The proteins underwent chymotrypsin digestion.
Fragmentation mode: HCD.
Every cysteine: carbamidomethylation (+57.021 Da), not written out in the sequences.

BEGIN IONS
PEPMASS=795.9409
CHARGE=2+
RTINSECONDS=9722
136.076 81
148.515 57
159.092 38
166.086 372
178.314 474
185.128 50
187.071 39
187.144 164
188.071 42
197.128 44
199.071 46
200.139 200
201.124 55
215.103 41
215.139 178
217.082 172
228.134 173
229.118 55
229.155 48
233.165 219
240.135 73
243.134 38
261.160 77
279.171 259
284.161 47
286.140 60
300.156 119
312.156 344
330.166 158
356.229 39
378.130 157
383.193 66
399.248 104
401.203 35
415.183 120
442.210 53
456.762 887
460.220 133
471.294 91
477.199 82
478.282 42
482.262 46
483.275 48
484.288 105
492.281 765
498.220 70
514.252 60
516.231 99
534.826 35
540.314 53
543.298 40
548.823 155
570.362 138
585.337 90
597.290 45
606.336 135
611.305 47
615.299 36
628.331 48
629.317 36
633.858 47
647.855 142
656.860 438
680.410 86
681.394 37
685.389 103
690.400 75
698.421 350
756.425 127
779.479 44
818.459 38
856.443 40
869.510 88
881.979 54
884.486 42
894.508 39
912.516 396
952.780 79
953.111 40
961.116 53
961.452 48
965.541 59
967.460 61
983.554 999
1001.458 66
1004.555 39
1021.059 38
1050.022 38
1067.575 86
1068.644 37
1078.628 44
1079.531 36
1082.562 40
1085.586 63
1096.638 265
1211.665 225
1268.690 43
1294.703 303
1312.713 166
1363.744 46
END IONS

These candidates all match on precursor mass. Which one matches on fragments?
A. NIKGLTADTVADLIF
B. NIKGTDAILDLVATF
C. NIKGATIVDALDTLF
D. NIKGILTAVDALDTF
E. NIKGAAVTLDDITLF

The answer is C.

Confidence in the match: 0.99
Peak annotations: 166.086 -> y1, 185.128 -> internal AL, 187.071 -> internal DA, 187.144 -> internal TI-CO, 197.128 -> internal TI-H2O, 199.071 -> internal DT-H2O, 200.139 -> a2, 201.124 -> internal LD-CO, 215.103 -> internal VD, 215.139 -> internal TI, 217.082 -> internal DT, 228.134 -> b2, 229.118 -> internal LD, 261.160 -> y2-H2O, 279.171 -> y2, 286.140 -> internal VDA, 300.156 -> internal DAL, 312.156 -> internal LDT-H2O, 330.166 -> internal LDT, 356.229 -> b3, 399.248 -> b8(2+), 401.203 -> internal ALDT, 415.183 -> internal DALD, 456.762 -> b9(2+), 483.275 -> b10-H2O(2+), 484.288 -> b5, 492.281 -> b10(2+), 540.314 -> b11-NH3(2+), 548.823 -> b11(2+), 585.337 -> b6, 606.336 -> b12(2+), 647.855 -> b13-H2O(2+), 656.860 -> b13(2+), 680.410 -> b7-H2O, 681.394 -> b7-NH3, 698.421 -> b7, 779.479 -> b8-H2O, 894.508 -> b9-H2O, 912.516 -> b9, 965.541 -> b10-H2O, 983.554 -> b10, 1068.644 -> a11, 1078.628 -> b11-H2O, 1096.638 -> b11, 1211.665 -> b12, 1294.703 -> b13-H2O, 1312.713 -> b13, 1363.744 -> y13